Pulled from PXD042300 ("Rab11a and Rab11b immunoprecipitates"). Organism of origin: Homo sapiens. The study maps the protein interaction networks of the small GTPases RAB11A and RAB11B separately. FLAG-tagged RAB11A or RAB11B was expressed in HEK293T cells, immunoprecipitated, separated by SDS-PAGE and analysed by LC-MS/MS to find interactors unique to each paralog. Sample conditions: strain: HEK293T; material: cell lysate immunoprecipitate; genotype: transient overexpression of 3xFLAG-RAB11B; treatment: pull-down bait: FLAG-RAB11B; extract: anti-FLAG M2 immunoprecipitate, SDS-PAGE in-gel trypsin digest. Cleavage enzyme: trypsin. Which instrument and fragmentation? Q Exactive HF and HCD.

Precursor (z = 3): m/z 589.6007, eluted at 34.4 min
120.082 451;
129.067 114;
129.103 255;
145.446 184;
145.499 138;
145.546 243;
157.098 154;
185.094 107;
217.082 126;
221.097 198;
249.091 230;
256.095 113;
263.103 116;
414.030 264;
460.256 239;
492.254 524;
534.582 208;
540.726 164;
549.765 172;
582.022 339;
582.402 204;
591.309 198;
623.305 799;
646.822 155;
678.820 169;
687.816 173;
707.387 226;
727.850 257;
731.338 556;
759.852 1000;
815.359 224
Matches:
1. M(ox)TGSEFDFEEM(ox)KRK (very high, 99%)
Modifications: oxidation on M1 and oxidation on M11 | Chemical formula: C74H115N19O27S2 | Calculated monoisotopic mass: 1765.7651 Da | Error: +8.6 ppm | Source protein: Rab GDP dissociation inhibitor beta (GDI2, P50395) | Taxon: Homo sapiens
Ions assigned:
mz,ion
120.08,imm F
129.10,y1-H2O
185.09,b2-CH4SO
217.08,int. SE
221.10,a2
249.09,b2
263.10,int. FD
460.26,y7-CH4SO²⁺
492.25,y7²⁺
549.77,y8²⁺
623.31,y9²⁺
678.82,y10-H2O²⁺
687.82,y10²⁺
707.39,y5
727.85,y12-CH4SO²⁺
731.34,y11²⁺
759.85,y12²⁺